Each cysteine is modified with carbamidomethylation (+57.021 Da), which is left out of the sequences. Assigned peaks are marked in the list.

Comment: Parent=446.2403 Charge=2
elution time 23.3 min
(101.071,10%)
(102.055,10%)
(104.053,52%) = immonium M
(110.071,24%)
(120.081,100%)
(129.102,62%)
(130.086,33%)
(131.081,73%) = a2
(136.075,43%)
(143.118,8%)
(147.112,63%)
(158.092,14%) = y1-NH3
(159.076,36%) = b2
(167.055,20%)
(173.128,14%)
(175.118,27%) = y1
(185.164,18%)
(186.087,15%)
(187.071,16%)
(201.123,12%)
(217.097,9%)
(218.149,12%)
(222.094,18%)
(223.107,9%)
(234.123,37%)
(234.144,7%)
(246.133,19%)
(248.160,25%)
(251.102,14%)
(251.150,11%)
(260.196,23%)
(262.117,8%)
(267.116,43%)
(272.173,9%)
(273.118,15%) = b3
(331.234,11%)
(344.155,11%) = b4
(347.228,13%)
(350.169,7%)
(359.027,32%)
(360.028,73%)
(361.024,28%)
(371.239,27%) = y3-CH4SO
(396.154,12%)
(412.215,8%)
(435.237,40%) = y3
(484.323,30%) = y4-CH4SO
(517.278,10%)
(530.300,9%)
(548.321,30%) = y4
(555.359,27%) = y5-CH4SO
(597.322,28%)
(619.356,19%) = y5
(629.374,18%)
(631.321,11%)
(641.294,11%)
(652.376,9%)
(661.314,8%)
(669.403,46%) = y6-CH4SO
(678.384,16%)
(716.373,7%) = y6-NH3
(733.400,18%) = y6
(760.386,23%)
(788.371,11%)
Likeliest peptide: SANALLM(+15.99)R
Reliability: 99%
Modified residues: oxidation on M7 | Calculated mass: 890.4644 Da | Error: +1.9 ppm | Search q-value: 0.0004 | Protein match: Large ribosomal subunit protein eL24 (LOC116303605, A0A6P8IQ63) | Residues: 36-43 | Order not fixed by the main ion series: S1-A2, L6-M7

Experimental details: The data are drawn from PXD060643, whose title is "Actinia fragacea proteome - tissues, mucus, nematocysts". Derived from Actinia fragacea. Conditions of this sample: material: nematocysts; extract: SDT buffer protein extract, trypsin digest. Enzyme used for proteolysis: trypsin. MS/MS acquired on Q Exactive HF.